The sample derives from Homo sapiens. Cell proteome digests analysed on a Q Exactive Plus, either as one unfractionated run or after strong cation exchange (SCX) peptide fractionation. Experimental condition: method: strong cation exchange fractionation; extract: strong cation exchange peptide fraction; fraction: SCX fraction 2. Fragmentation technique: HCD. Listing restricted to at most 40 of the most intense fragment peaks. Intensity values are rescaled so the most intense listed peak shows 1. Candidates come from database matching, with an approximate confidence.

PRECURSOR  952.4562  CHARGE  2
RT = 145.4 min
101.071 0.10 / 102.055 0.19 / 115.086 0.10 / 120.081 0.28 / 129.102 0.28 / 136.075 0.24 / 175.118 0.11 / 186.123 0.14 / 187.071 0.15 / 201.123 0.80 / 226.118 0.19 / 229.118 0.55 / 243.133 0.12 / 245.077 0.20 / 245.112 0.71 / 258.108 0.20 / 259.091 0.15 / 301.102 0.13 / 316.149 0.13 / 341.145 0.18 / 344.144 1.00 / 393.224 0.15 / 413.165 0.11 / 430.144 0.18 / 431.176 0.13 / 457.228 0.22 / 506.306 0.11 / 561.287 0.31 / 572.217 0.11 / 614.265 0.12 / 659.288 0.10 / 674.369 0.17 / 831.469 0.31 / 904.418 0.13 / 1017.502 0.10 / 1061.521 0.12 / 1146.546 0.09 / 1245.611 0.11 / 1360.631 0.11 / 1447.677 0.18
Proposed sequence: DIDLSDVELDDLGKDEL (prob. 0.99)
Mods: none; Chemical formula: C80H130N18O35; Calculated mass: 1902.8946 Da; Error: +1.7 ppm; Matched intensity: 54%; Backbone bonds with an ion: 10 of 16; Neutral mass: 1902.898 Da
Matched peaks:
* 102.055 = imm. E
* 186.123 = GK internal
* 201.123 = a2
* 229.118 = b2
* 243.133 = y2-H2O
* 245.077 = DE internal
* 316.149 = a3
* 344.144 = b3
* 431.176 = DLSD internal
* 457.228 = b4
* 561.287 = y5
* 659.288 = b6
* 674.369 = y6
* 904.418 = y8
* 1017.502 = y9
* 1146.546 = y10
* 1245.611 = y11
* 1360.631 = y12
* 1447.677 = y13